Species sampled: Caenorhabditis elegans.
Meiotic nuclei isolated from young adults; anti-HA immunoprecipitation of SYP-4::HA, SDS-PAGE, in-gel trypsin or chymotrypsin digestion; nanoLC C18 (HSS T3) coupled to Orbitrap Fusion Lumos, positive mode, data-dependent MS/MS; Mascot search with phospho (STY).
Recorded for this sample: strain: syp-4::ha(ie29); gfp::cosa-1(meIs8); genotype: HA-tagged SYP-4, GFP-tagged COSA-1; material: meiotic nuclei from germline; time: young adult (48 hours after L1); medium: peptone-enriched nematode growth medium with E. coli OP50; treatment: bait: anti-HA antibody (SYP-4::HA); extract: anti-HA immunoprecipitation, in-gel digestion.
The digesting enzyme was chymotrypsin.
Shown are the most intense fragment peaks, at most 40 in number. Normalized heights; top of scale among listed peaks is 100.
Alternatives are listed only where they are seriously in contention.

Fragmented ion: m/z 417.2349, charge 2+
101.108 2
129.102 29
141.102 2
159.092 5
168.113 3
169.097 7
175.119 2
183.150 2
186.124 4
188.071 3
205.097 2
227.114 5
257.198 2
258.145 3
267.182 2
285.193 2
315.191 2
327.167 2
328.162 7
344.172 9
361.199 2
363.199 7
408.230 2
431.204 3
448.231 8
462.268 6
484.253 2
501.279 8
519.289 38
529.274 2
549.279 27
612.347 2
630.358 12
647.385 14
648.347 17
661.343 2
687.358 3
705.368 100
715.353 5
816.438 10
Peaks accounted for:
ion	m/z
a1+	101.11
immonium W	159.09
b2-H2O+	168.11
b2-NH3+	169.10
b2+	186.12
y1+	205.10
a3+	257.20
GVT internal	258.15
b3-H2O+	267.18
b3+	285.19
b6++	315.19
y2-NH3+	344.17
y2+	361.20
precursor-H2O++	408.23
y3-NH3+	431.20
y3+	448.23
y4+	549.28
b6-NH3+	612.35
y5+	648.35
y6-H2O+	687.36
y6+	705.37
Candidate: KGVTSRW, 0.99
Elemental formula: C37H60N12O10 | Monoisotopic mass: 832.4555 Da | Backbone bonds with an ion: 6 of 6 | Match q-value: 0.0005 | From protein: Large ribosomal subunit protein uL3 (rpl-3, P50880) | Position in protein: 229-235 | Neutral mass: 832.455 Da